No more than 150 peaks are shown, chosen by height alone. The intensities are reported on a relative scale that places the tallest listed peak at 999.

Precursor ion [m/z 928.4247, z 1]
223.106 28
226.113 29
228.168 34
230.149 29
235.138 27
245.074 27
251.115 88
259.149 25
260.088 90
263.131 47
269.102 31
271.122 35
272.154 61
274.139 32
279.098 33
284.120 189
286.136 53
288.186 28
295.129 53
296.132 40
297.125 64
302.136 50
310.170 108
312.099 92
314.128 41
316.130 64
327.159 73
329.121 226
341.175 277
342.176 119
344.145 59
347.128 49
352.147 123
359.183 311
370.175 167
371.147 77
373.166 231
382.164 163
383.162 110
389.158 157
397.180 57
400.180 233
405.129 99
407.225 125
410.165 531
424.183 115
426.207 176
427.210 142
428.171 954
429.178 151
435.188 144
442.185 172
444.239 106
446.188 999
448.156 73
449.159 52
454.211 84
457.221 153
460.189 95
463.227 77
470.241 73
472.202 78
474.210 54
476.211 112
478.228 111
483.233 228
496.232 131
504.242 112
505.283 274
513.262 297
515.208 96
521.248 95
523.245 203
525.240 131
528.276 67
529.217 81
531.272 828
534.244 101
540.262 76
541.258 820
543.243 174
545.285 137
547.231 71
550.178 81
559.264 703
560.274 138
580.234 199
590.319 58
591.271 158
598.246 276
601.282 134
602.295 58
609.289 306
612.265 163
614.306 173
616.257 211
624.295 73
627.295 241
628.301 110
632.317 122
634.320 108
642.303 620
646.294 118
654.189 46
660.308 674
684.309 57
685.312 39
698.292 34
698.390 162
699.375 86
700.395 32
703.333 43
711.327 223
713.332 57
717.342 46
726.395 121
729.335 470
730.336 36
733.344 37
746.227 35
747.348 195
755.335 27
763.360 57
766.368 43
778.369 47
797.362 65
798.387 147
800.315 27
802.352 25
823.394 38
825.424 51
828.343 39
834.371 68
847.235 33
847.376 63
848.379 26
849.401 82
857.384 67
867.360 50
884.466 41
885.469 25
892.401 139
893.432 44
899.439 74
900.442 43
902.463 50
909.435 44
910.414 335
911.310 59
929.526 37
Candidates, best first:
  DSVSGITSY (99%)
Elemental formula: C39H61N9O17; Calculated mass: 927.4185 Da; Error: -1.2 ppm; Matched intensity: 43%; Bonds covered: 7 of 8; Protein: Apoptotic protease-activating factor 1 (APAF1, O14727); Position in protein: 101-109; Protein's organism: Homo sapiens; Observed mass: 927.417 Da
Labelled peaks: 446.188: b5, 428.171: b5-H2O, 531.272: a6, 541.258: b6-H2O, 559.264: b6, 660.308: b7, 642.303: b7-H2O, 729.335: b8-H2O, 910.414: precursor-H2O, 609.289: y6-H2O, 627.295: y6, 483.233: y4, 747.348: b8, 370.175: y3, 389.158: b4, 429.178: b5-H2O 13C, 560.274: b6 13C, 352.147: y3-H2O, 632.317: a7, 726.395: y7, 628.301: y6 13C, 371.147: b4-H2O, 540.262: y5, 272.154: int(GIT), 302.136: b3, 730.336: b8-H2O 13C, 274.139: a3, 269.102: y2

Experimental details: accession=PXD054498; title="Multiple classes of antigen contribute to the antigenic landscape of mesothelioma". Biological source: Homo sapiens. Sample details: material: pleural effusion cells; clinical group: epithelioid malignant pleural mesothelioma; extract: HLA class I peptides (W6/32 immunoprecipitation). Take into account that no protease digestion was applied to these peptides. Measurements were performed with Bruker Daltonics timsTOF series as the instrument.